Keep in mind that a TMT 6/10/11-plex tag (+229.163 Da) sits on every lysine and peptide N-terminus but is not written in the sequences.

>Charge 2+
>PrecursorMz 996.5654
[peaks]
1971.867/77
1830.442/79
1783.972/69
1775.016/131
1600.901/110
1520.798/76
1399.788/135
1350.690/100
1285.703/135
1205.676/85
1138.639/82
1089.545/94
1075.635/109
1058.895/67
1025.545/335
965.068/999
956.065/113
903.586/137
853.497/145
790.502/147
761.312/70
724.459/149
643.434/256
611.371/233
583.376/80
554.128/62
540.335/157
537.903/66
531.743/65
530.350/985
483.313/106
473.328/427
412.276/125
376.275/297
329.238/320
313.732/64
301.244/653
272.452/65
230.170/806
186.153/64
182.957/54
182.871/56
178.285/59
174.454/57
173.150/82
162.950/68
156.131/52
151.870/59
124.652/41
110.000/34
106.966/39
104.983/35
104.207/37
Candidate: VM(+15.99)AGALEGDIFIGPK
P(correct): 50%
Next best: VM(+15.99)AGALEGDLFIGPK (confidence 50%)
The I/L forms fit the peaks equally well.
Labelled peaks for the first candidate:
  530.350 y3
  230.170 tag ion
  301.244 a1
  473.328 y2
  1025.545 b9-CH4SO
  329.238 b1
  376.275 y1
  643.434 y4
  611.371 b5-CH4SO
  540.335 b4-CH4SO
  724.459 b6-CH4SO
  790.502 y5
  853.497 b7-CH4SO
  903.586 y6
  1285.703 b11-CH4SO
  412.276 b2-CH4SO
  1075.635 y8
  483.313 b3-CH4SO
  1089.545 b9

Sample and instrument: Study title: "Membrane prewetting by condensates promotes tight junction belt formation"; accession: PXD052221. Sample origin: Canis lupus familiaris. Sample details: strain: MDCK-II. The proteins had been digested by trypsin. The mass spectrometer used for acquisition was Orbitrap Fusion Lumos.